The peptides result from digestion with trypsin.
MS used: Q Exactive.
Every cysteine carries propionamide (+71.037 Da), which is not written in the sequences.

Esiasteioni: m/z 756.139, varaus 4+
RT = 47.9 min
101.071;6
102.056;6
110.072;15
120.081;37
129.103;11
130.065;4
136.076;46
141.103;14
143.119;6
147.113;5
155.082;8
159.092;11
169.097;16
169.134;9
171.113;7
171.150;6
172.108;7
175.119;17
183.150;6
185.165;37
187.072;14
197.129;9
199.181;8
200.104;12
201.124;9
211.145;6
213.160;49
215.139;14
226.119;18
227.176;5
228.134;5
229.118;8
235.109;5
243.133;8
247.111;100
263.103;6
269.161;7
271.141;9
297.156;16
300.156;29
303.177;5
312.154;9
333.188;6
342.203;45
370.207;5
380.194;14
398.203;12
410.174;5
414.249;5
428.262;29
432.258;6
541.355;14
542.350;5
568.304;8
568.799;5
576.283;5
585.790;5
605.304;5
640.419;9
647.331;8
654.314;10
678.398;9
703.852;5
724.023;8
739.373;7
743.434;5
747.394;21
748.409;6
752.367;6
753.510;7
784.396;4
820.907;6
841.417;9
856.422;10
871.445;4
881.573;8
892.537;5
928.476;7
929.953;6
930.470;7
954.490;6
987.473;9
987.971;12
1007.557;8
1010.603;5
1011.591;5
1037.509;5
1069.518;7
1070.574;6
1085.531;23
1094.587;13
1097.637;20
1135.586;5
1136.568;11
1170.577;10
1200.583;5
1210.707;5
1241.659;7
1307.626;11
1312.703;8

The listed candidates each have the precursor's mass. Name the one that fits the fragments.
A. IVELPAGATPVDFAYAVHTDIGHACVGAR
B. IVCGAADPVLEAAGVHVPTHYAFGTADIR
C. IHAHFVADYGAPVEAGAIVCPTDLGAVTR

Answer: A
Ion matches (b and y): 22 for A, 2 for B and 1 for C.

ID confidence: 0.99
Peaks accounted for: 175.119 = y1 | 303.177 = y3 | 576.283 = y5 | 647.331 = y6 | 784.396 = y7 | 841.417 = y8 | 954.490 = y9 | 1069.518 = y10 | 1170.577 = y11 | 585.790 = y11^2+ | 1307.626 = y12 | 654.314 = y12^2+ | 703.852 = y13^2+ | 739.373 = y14^2+ | 820.907 = y15^2+ | 856.422 = y16^2+ | 929.953 = y17^2+ | 987.473 = y18^2+ | 1085.531 = y20^2+ | 724.023 = y20^3+ | 213.160 = b2 | 342.203 = b3 | 185.165 = a2 | 226.119 = int(PAG) | 228.134 = int(VGA) | 297.156 = int(PAGA) | 312.154 = int(PVD) | 398.203 = int(PAGAT) | 102.056 = immonium E | 110.072 = immonium H | 120.081 = immonium F | 136.076 = immonium Y | 987.971 = y18^2+ 13C
Further peaks fit a co-eluting peptide: QAAFSDTIFVVGTR, charge 2, m/z 756.41; its peaks: 200.104 = b2 | 271.141 = b3 | 333.188 = y3 | 432.258 = y4 | 678.398 = y6 | 1007.557 = y9 | 1094.587 = y10 | 1241.659 = y11